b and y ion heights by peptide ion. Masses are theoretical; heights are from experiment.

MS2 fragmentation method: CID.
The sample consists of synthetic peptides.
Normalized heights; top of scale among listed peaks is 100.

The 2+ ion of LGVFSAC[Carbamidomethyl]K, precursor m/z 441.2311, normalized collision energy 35
	[147.1128,1.0] [y(1)]
	[171.1128,12.0] [b(2)]
	[270.1812,21.0] [b(3)]
	[307.1435,4.0] [y(2)]
	[356.1783,15.0] [y(6)^2]
	[378.1806,10.0] [y(3)]
	[417.2496,9.0] [b(4)]
	[465.2126,38.0] [y(4)]
	[504.2816,3.0] [b(5)]
	[575.3188,1.0] [b(6)]
	[612.2810,100.0] [y(5)]
	[711.3494,34.0] [y(6)]
	[735.3494,3.0] [b(7)]
	[768.3709,26.0] [y(7)]

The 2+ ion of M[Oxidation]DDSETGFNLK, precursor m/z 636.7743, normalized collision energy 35
	[260.1969,10.1] [y(2)]
	[263.0696,26.1] [b(2)]
	[374.2398,37.7] [y(3)]
	[378.0966,33.3] [b(3)]
	[448.2296,1.4] [y(8)^2]
	[465.1286,18.8] [b(4)]
	[505.7431,1.4] [y(9)^2]
	[521.3082,20.3] [y(4)]
	[578.3297,72.5] [y(5)]
	[594.1712,26.1] [b(5)]
	[679.3774,100.0] [y(6)]
	[695.2189,15.9] [b(6)]
	[752.2404,5.8] [b(7)]
	[808.4199,46.4] [y(7)]
	[895.4520,68.1] [y(8)]
	[899.3087,15.9] [b(8)]
	[1010.4789,52.2] [y(9)]
	[1013.3517,8.7] [b(9)]
	[1125.5059,10.1] [y(10)]
	[1126.4358,17.4] [b(10)]

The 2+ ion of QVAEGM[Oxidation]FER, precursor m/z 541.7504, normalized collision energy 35
	[175.1190,10.0] [y(1)]
	[228.1343,12.0] [b(2)]
	[299.1714,4.0] [b(3)]
	[304.1616,12.0] [y(2)]
	[392.6683,15.0] [y(6)^2]
	[428.2140,65.0] [b(4)]
	[451.2299,32.0] [y(3)]
	[485.2354,1.0] [b(5)]
	[598.2654,7.0] [y(4)]
	[632.2708,1.0] [b(6)]
	[655.2868,100.0] [y(5)]
	[779.3392,2.0] [b(7)]
	[784.3294,25.0] [y(6)]
	[855.3665,59.0] [y(7)]
	[908.3818,2.0] [b(8)]

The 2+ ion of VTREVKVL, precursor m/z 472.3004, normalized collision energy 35
	[231.1703,9.0] [y(2)]
	[357.2245,12.0] [b(3)]
	[359.2653,2.0] [y(3)]
	[406.7531,100.0] [b(7)^2]
	[422.7662,1.0] [y(7)^2]
	[458.3337,3.0] [y(4)]
	[486.2671,5.0] [b(4)]
	[585.3355,9.0] [b(5)]
	[713.4304,34.0] [b(6)]
	[812.4988,1.0] [b(7)]

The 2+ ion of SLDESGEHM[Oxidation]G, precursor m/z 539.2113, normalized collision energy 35
	[201.1234,26.0] [b(2)]
	[223.0747,3.0] [y(2)]
	[316.1503,15.0] [b(3)]
	[317.1185,2.0] [y(6)^2]
	[360.1336,21.0] [y(3)]
	[381.6398,2.0] [y(7)^2]
	[428.1776,2.0] [b(8)^2]
	[439.1533,11.0] [y(8)^2]
	[445.1929,19.0] [b(4)]
	[489.1762,17.0] [y(4)]
	[495.6953,5.0] [y(9)^2]
	[501.6953,10.0] [b(9)^2]
	[532.2249,9.0] [b(5)]
	[546.1977,19.0] [y(5)]
	[589.2464,2.0] [b(6)]
	[633.2297,45.0] [y(6)]
	[718.2890,8.0] [b(7)]
	[762.2723,23.0] [y(7)]
	[855.3479,5.0] [b(8)]
	[877.2993,100.0] [y(8)]

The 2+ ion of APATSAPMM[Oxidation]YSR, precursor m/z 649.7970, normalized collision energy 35
	[240.1343,4.0] [b(3)]
	[341.1819,8.0] [b(4)]
	[400.6751,5.0] [y(6)^2]
	[425.2143,4.0] [y(3)]
	[428.2140,7.0] [b(5)]
	[479.7097,2.0] [y(8)^2]
	[499.2511,19.0] [b(6)]
	[530.2335,3.0] [y(9)^2]
	[565.7521,2.0] [y(10)^2]
	[572.2497,2.0] [y(4)]
	[596.3038,2.0] [b(7)]
	[614.2784,18.0] [y(11)^2]
	[703.2902,3.0] [y(5)]
	[800.3430,100.0] [y(6)]
	[871.3801,35.0] [y(7)]
	[874.3798,3.0] [b(9)]
	[958.4121,36.0] [y(8)]
	[1037.4431,3.0] [b(10)]
	[1059.4598,22.0] [y(9)]
	[1124.4751,1.0] [b(11)]
	[1130.4969,13.0] [y(10)]

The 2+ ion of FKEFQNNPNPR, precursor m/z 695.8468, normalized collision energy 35
	[272.1717,19.6] [y(2)]
	[276.1707,26.1] [b(2)]
	[340.6738,2.2] [b(5)^2]
	[386.2146,13.0] [y(3)]
	[397.6952,2.2] [b(6)^2]
	[405.2133,37.0] [b(3)]
	[420.2096,2.2] [y(7)^2]
	[483.2674,82.6] [y(4)]
	[493.7438,6.5] [y(8)^2]
	[503.2431,4.3] [b(8)^2]
	[552.2817,23.9] [b(4)]
	[558.2651,4.3] [y(9)^2]
	[560.2645,28.3] [b(9)^2]
	[597.3104,34.8] [y(5)]
	[622.3126,56.5] [y(10)^2]
	[680.3402,4.3] [b(5)]
	[711.3533,37.0] [y(6)]
	[794.3832,10.9] [b(6)]
	[839.4119,30.4] [y(7)]
	[908.4261,13.0] [b(7)]
	[986.4802,67.4] [y(8)]
	[1115.5228,100.0] [y(9)]
	[1119.5217,17.4] [b(9)]

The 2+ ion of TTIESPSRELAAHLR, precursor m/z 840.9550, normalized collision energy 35
	[288.2030,2.0] [y(2)]
	[425.2619,5.0] [y(3)]
	[445.2293,1.0] [b(4)]
	[496.2990,6.0] [y(4)]
	[526.8016,1.0] [y(9)^2]
	[532.2613,2.0] [b(5)]
	[557.7906,2.0] [b(10)^2]
	[567.3362,8.0] [y(5)]
	[575.3280,6.0] [y(10)^2]
	[593.3091,2.0] [b(11)^2]
	[618.8440,100.0] [y(11)^2]
	[628.8277,3.0] [b(12)^2]
	[629.3141,1.0] [b(6)]
	[680.4202,19.0] [y(6)]
	[683.3653,8.0] [y(12)^2]
	[697.3572,11.0] [b(13)^2]
	[716.3461,2.0] [b(7)]
	[739.9073,8.0] [y(13)^2]
	[753.8992,5.0] [b(14)^2]
	[790.4312,4.0] [y(14)^2]
	[809.4628,36.0] [y(7)]
	[872.4472,3.0] [b(8)]
	[1001.4898,11.0] [b(9)]
	[1052.5959,1.0] [y(9)]
	[1114.5739,3.0] [b(10)]
	[1185.6110,6.0] [b(11)]
	[1256.6481,20.0] [b(12)]
	[1393.7070,6.0] [b(13)]
	[1478.8074,5.0] [y(13)]
	[1506.7911,15.0] [b(14)]

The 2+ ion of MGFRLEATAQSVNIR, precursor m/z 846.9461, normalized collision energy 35
	[288.2030,3.0] [y(2)]
	[336.1376,3.0] [b(3)]
	[402.2459,6.0] [y(3)]
	[403.2049,1.0] [b(7)^2]
	[444.7485,1.0] [y(8)^2]
	[453.7287,1.0] [b(8)^2]
	[480.2671,1.0] [y(9)^2]
	[489.2473,2.0] [b(9)^2]
	[492.2387,22.0] [b(4)]
	[501.3144,8.0] [y(4)]
	[544.7884,2.0] [y(10)^2]
	[553.2766,2.0] [b(10)^2]
	[588.3464,26.0] [y(5)]
	[596.7926,4.0] [b(11)^2]
	[601.3304,2.0] [y(11)^2]
	[605.3228,7.0] [b(5)]
	[646.3268,2.0] [b(12)^2]
	[679.3810,9.0] [y(12)^2]
	[716.4050,15.0] [y(6)]
	[734.3654,56.0] [b(6)]
	[752.9152,11.0] [y(13)^2]
	[759.8903,4.0] [b(14)^2]
	[781.4259,6.0] [y(14)^2]
	[787.4421,30.0] [y(7)]
	[805.4025,14.0] [b(7)]
	[888.4897,40.0] [y(8)]
	[906.4502,12.0] [b(8)]
	[959.5269,100.0] [y(9)]
	[977.4873,16.0] [b(9)]
	[1088.5695,51.0] [y(10)]
	[1105.5459,24.0] [b(10)]
	[1192.5779,11.0] [b(11)]
	[1201.6536,56.0] [y(11)]
	[1291.6464,19.0] [b(12)]
	[1405.6892,16.0] [b(13)]
	[1518.7733,16.0] [b(14)]

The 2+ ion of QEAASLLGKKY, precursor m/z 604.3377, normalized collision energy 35
	[182.0812,13.5] [y(1)]
	[258.1085,16.2] [b(2)]
	[310.1761,78.4] [y(2)]
	[329.1456,13.5] [b(3)]
	[400.1827,8.1] [b(4)]
	[404.7500,8.1] [y(7)^2]
	[438.2711,13.5] [y(3)]
	[440.2686,16.2] [y(8)^2]
	[449.7533,2.7] [b(9)^2]
	[475.7871,32.4] [y(9)^2]
	[487.2147,8.1] [b(5)]
	[495.2926,100.0] [y(4)]
	[513.8007,100.0] [b(10)^2]
	[540.3084,21.6] [y(10)^2]
	[608.3766,27.0] [y(5)]
	[713.3828,10.8] [b(7)]
	[721.4607,29.7] [y(6)]
	[770.4043,8.1] [b(8)]
	[808.4927,56.7] [y(7)]
	[879.5298,27.0] [y(8)]
	[898.4993,27.0] [b(9)]
	[950.5670,67.6] [y(9)]
	[1026.5942,16.2] [b(10)]

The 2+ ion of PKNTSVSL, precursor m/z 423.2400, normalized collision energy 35
	[132.1019,10.0] [y(1)]
	[219.1339,86.0] [y(2)]
	[226.1550,8.0] [b(2)]
	[314.1767,5.0] [b(6)^2]
	[318.2024,5.0] [y(3)]
	[340.1979,14.0] [b(3)]
	[357.6927,18.0] [b(7)^2]
	[405.2344,13.0] [y(4)]
	[441.2456,9.0] [b(4)]
	[506.2820,2.0] [y(5)]
	[528.2776,11.0] [b(5)]
	[620.3250,6.0] [y(6)]
	[627.3461,100.0] [b(6)]
	[714.3781,24.0] [b(7)]
	[748.4199,8.0] [y(7)]

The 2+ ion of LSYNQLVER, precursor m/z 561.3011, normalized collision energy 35
	[175.1190,13.0] [y(1)]
	[201.1234,12.0] [b(2)]
	[304.1616,47.0] [y(2)]
	[322.6899,1.0] [y(5)^2]
	[364.1867,2.0] [b(3)]
	[379.7114,3.0] [y(6)^2]
	[403.2299,72.0] [y(3)]
	[461.2431,100.0] [y(7)^2]
	[478.2296,12.0] [b(4)]
	[504.7591,24.0] [y(8)^2]
	[516.3140,52.0] [y(4)]
	[606.2882,14.0] [b(5)]
	[644.3726,38.0] [y(5)]
	[719.3723,27.0] [b(6)]
	[758.4155,66.0] [y(6)]
	[818.4407,10.0] [b(7)]
	[921.4789,79.0] [y(7)]
	[947.4833,8.0] [b(8)]
	[1008.5109,26.0] [y(8)]